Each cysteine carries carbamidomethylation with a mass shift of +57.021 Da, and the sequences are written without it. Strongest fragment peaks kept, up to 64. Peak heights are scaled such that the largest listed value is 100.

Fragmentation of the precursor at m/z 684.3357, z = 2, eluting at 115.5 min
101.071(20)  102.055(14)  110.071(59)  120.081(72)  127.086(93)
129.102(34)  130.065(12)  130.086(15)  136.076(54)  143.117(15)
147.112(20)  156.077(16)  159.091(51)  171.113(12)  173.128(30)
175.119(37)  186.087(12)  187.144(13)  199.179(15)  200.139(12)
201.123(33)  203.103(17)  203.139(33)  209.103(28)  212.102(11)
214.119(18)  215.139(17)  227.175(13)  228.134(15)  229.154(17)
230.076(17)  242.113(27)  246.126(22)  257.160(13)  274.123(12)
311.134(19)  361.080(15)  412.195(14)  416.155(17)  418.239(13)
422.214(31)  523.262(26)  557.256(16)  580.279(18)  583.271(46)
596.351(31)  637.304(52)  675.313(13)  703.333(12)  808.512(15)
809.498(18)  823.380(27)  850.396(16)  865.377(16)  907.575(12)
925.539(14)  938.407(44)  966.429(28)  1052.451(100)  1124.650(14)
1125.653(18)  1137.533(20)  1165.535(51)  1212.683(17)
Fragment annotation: 110.07 (Imm-H), 159.09 (Imm-W), 186.09 (int(AGG)), 203.14 (y2), 209.10 (b2), 214.12 (int(GGV)), 412.20 (b9²⁺), 416.16 (int(WDN)), 422.21 (b5), 523.26 (b6), 580.28 (b7), 583.27 (b12²⁺), 637.30 (b8), 823.38 (b9), 938.41 (b10), 1052.45 (b11), 1137.53 (a12), 1165.54 (b12)
Best match: HAGGVTGGWDNLLA
Conf.: 99%
Alternatives: -
PTMs: none
Error: -4.5 ppm
Bonds covered: 9 of 13
Source protein: NADH dehydrogenase [ubiquinone] flavoprotein 1, mitochondrial (Ndufv1, Q91YT0)
Protein positions: 303-316
Residues the ladder does not order: H1-A2, G3-V5, L13-A14

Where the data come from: The biological material was derived from Mus musculus. Proteolysis was carried out with trypsin. Peptides were fragmented with HCD and the spectra were recorded on Q Exactive Plus.